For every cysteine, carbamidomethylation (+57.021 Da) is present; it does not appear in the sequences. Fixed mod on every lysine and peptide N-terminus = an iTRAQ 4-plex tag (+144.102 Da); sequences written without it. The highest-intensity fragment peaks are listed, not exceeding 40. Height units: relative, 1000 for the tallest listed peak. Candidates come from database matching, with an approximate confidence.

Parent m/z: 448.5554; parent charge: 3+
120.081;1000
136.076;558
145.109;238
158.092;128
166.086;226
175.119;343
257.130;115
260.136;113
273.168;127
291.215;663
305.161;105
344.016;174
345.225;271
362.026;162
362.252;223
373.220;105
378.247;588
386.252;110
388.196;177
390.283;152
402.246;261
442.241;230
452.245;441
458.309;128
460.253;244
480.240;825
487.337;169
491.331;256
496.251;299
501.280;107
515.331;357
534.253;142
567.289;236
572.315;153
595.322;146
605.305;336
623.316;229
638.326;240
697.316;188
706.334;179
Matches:
1. MGFPEAASSFR - 99%
PTMs: only the fixed ones
Chemical formula: C57[13C]3H90N15[15N]O17S
Explained intensity: 38%
Backbone bonds with an ion: 5 of 10
From protein: Sterol carrier protein 2 (Scp2, P32020)
Position in protein: 405-415
Stretches of unproven order: M1-F3, P4-E5, S8-F10
Interpreted peaks:
mz,ion
120.081,imm(F)
145.109,cleaved tag
158.092,y1-NH3
175.119,y1
305.161,y2-NH3
452.245,a3
480.240,b3
496.251,y4
567.289,y5
638.326,y6
706.334,b5

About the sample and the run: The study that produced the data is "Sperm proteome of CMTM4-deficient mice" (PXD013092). This sample is of Mus musculus origin. Experimental condition: material: sperm; itraq mix: Cmtm4 knockout and wild type. The peptides result from digestion with trypsin. Instrument of acquisition: Q Exactive.